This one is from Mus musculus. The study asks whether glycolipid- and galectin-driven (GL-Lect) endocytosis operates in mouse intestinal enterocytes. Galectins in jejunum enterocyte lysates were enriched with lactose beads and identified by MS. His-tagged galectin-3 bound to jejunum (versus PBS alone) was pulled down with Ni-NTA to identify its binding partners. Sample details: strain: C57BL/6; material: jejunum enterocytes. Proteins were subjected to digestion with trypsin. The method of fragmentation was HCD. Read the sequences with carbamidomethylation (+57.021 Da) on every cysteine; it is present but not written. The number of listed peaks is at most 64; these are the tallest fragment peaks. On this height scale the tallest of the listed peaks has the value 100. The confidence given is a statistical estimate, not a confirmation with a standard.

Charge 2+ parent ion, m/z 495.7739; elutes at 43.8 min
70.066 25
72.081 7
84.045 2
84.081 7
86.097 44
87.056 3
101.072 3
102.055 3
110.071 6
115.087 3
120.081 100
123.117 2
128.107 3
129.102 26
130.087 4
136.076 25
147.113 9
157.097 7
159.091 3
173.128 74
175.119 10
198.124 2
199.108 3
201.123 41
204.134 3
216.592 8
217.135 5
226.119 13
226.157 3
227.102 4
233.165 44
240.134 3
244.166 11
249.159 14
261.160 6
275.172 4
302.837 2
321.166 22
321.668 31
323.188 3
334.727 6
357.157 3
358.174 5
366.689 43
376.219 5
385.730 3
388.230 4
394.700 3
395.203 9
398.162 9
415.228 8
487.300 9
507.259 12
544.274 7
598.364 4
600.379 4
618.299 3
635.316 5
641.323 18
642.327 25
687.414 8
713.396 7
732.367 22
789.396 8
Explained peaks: 175.119 is y1 +R, 388.230 is y3 +NV, 487.300 is y4 +V, 600.379 is y5 +L, 687.414 is y6 +S, 157.097 is b2 +GV, 240.134 is b3-CH4SO, 129.102 is a2, 72.081 is immonium V, 86.097 is immonium L/I, 87.056 is immonium N
Leading candidate: GVM(ox)SLVNVR (prob. 90%)
Mods: oxidation on M3; Formula: C41H75N13O13S; Calculated monoisotopic mass: 989.5328 Da; Cleavages seen: 6 of 8; Taxon: Mus musculus; Observed mass: 989.533 Da; Order not shown by the fragments: G1-V2, N7-V8
Probably mixed in: FIPQMTAGK, charge 2, m/z 496.77; its peaks: 147.113 is y1, 204.134 is y2, 261.160 is b2, 275.172 is y3, 376.219 is y4, 507.259 is y5, 635.316 is y6, 732.367 is y7, 789.396 is b7